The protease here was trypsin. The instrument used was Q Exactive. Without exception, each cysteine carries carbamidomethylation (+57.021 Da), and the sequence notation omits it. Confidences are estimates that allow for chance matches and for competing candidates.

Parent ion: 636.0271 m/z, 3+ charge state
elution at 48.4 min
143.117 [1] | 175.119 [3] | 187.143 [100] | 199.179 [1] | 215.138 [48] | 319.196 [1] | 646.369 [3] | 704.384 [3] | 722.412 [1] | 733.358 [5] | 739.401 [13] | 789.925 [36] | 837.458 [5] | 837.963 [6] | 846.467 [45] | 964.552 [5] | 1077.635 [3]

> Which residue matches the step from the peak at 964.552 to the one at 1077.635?
The spacing comes out at 113.083. That corresponds to leucine or isoleucine (L/I), residue mass 113.084.

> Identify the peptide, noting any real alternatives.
{"TLLTADDVLNKKFQATK": "99%"}

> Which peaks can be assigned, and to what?
ion	m/z
a2	187.143
b2	215.138
y15++	846.467
y14++	789.925
y13++	739.401
y15-H2O++ isotope	837.963
y15-H2O++	837.458
y8	964.552
y9	1077.635
y11++	646.369
y6	722.412
y3	319.196

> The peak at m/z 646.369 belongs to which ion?
m/z 646.369 is assigned as y11++, that is, the last 11 residues (DVLNKKFQATK), charge 2+.

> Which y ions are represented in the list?
y3, y6, y8, y9, y11, y13, y14 and y15.

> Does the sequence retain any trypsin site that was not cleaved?
missed=2; after K11 and K12.

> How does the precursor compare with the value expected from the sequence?
The error is +1.2 ppm, given a calculated m/z of 636.0263.